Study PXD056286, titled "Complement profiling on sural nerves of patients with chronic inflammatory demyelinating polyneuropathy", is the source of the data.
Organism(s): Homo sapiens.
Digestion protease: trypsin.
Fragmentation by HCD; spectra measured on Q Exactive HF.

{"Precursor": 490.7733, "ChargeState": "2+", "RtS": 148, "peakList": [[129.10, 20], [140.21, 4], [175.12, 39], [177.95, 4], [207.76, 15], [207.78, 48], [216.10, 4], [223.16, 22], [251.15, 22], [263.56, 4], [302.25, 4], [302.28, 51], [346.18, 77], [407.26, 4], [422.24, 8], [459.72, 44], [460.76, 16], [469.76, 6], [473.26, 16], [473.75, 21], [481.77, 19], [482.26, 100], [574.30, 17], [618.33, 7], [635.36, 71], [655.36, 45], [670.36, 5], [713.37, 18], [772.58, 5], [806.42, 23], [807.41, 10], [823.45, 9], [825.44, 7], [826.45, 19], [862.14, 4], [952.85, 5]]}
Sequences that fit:
* HLRLDGNR - confident, 99%
PTMs: none; Elemental formula: C40H69N17O12; Mass error: +0.9 ppm; Species: Homo sapiens; Neutral mass: 979.532 Da
Fragment assignments: 175.12 (y1), 223.16 (a2), 251.15 (b2), 346.18 (y3), 407.26 (b3), 422.24 (y7(2+)), 481.77 (prec-18(2+)), 482.26 (prec-17(2+)), 574.30 (y5), 618.33 (b5-17), 635.36 (b5), 713.37 (y6-17), 806.42 (b7), 826.45 (y7-17)